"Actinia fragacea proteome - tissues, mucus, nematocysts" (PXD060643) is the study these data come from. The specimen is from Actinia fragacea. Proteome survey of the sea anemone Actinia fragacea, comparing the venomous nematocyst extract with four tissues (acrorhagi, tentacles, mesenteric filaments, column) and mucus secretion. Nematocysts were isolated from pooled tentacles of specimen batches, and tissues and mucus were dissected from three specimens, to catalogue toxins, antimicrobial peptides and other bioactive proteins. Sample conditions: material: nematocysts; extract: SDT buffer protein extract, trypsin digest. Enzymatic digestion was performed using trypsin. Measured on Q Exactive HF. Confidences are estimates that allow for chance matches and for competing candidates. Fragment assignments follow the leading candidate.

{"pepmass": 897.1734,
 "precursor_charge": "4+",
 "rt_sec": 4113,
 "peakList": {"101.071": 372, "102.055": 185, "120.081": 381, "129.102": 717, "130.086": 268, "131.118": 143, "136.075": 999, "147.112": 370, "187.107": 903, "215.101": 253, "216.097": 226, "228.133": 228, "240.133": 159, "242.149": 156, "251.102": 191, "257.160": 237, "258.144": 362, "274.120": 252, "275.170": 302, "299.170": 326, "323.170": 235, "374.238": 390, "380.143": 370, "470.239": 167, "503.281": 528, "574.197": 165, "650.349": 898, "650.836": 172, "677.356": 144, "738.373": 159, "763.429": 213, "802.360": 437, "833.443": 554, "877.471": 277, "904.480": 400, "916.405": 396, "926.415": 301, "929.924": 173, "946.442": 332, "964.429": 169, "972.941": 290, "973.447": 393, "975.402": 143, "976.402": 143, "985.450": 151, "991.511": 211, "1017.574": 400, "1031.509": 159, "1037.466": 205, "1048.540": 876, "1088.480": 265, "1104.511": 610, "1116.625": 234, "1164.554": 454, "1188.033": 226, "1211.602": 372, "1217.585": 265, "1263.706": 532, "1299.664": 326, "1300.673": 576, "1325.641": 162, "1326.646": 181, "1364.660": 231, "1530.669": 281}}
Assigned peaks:
y1: 147.112
y2: 275.170
y3: 374.238
y4: 503.281
y5: 650.349
y6: 763.429
y7: 877.471
y8: 991.511
y9: 1048.540
y10: 1211.602
y11: 1325.641
b2: 215.101
b5: 574.197
b8: 975.402
b9: 1088.480
b13(2+): 802.360
b15(2+): 916.405
b16(2+): 972.941
b20(2+): 1188.033
b28(3+): 1104.511
y1-18: 129.102
y1-17: 130.086
y2-18: 257.160
y2-17: 258.144
y9-17: 1031.509
b16-17(2+): 964.429
a2: 187.107
internal QS: 216.097
internal NL: 228.133
internal LQ: 242.149
internal PMLQ: 470.239
immonium Q: 101.071
immonium E: 102.055
immonium F: 120.081
immonium Y: 136.075
b16(2+) 13C: 973.447
b8 13C: 976.402
y11 13C: 1326.646
Peptide candidates: {"DVDDEKSWIEEKEPMLQSTNYGNNLFEVQK": 0.99}
PTMs: none; Chemical formula: C156H237N39O56S; Mass error: +0.8 ppm; Bond coverage: 18 of 29; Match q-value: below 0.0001; Source protein: Spectrin beta chain (LOC116290061, A0A6P8HCV3); Neutral mass: 3584.664 Da; Residues the ladder does not order: D1-V2, D3-E5, K6-W8, E10-E13, P14-M15, Q17-T19